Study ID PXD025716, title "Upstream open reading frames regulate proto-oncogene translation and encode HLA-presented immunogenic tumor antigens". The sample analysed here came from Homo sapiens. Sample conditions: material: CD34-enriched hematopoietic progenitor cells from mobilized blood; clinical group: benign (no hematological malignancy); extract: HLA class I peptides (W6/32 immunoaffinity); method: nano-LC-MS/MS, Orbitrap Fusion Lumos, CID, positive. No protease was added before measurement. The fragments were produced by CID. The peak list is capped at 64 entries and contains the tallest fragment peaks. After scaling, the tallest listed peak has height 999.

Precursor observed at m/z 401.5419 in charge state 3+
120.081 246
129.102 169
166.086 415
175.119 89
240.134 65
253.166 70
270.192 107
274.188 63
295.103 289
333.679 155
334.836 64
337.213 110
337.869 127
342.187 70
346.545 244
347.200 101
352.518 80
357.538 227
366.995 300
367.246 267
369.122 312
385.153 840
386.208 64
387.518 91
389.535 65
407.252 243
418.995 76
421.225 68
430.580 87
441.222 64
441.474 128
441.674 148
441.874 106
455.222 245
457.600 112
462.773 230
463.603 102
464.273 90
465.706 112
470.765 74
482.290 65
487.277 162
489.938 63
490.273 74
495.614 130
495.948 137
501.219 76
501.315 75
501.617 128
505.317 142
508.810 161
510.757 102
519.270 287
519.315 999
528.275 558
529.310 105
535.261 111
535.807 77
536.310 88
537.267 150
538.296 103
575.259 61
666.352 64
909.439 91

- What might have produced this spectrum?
  IRHMQNEKF - very strong, 99%

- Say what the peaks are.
  120.081 -> immonium F; 166.086 -> y1; 253.166 -> b2-17; 270.192 -> b2; 333.679 -> b5^2; 407.252 -> b3; 455.222 -> b7^2; 510.757 -> b8-17^2; 519.270 -> b8^2; 537.267 -> y4; 538.296 -> b4; 666.352 -> b5; 909.439 -> b7